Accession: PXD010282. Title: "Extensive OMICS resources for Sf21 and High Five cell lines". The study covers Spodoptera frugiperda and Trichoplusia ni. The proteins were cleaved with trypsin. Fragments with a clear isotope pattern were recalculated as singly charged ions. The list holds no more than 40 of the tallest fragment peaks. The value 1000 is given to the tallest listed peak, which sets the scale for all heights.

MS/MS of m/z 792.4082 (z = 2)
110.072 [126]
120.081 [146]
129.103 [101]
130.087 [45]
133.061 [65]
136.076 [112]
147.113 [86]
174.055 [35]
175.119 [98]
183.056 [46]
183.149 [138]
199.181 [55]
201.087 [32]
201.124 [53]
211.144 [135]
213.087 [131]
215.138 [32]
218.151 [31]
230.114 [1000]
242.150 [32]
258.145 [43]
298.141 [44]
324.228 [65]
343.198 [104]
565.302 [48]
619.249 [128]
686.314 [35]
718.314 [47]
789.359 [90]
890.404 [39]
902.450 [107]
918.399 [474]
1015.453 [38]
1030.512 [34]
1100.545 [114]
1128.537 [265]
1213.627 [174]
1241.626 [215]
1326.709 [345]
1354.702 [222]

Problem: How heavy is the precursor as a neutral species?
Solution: The m/z less the proton mass (1.00728), all multiplied by 2, is 1582.802 Da.

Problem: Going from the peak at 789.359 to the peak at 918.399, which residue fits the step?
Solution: Gap 129.040: glutamate (E), residue mass 129.043.

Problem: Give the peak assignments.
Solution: [(133.061, "y1"), (230.114, "y2"), (343.198, "y3"), (619.249, "b5"), (718.314, "b6"), (789.359, "b7"), (918.399, "b8"), (1015.453, "b9"), (1128.537, "b10"), (1241.626, "b11"), (1354.702, "b12"), (213.087, "y2-NH3"), (890.404, "a8"), (1100.545, "a10"), (1213.627, "a11"), (1326.709, "a12"), (183.149, "internal PI-CO"), (201.087, "internal AE"), (211.144, "internal PI"), (298.141, "internal AEP"), (324.228, "internal PII")]

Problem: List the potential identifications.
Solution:
* RESMDVAEPIILPN (very high)

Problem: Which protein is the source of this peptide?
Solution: SFRICE_014130 (LOC118280960, A0A2H1WE80, Spodoptera frugiperda), residues 140 to 153.